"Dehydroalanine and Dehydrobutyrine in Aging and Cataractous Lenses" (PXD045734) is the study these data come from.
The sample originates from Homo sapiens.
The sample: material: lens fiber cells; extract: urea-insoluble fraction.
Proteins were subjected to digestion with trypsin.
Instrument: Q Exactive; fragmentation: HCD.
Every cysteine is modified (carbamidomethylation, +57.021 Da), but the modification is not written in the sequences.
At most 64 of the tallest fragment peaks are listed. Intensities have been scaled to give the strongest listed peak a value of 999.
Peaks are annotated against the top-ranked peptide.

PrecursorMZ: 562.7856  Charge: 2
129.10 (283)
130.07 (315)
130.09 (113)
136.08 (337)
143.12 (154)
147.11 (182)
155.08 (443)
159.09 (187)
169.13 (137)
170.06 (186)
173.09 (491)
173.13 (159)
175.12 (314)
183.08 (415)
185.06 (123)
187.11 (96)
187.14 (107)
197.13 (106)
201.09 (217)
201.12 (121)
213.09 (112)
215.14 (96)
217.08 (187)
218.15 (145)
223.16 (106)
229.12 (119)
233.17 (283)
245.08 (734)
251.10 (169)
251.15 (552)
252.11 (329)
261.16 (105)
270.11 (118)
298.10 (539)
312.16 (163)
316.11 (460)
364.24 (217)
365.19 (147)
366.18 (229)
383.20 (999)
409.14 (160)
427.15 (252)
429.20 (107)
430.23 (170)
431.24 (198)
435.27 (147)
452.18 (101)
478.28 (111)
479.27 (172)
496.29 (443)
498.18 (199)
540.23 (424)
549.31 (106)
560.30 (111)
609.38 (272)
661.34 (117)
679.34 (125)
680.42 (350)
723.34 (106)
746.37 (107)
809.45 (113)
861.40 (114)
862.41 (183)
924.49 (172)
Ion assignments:
ion	m/z
y3 +HNL	383.20
y4 +L	496.29
y5 +L	609.38
y6 +A	680.42
y7 +E	809.45
y8 +D	924.49
b2 +EA	201.09
b3 +D	316.11
y2-NH3	229.12
y3-H2O	365.19
y3-NH3	366.18
y4-H2O	478.28
y4-NH3	479.27
b2-H2O	183.08
b3-H2O	298.10
b4-H2O	427.15
b5-H2O	498.18
b8-H2O	861.40
a2	173.09
internal LLH	364.24
internal DEAL	429.20
internal ALLH	435.27
Sequence: EADEALLHNL
Probability correct: 99%
Alternative assignments: nothing close
Calculated monoisotopic mass: 1123.5510 Da
Precursor mass error: +5.1 ppm
Intensity explained: 43%
Cleavages seen: 6 of 9
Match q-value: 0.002
Order taken from the database: E1-A2, H8-L10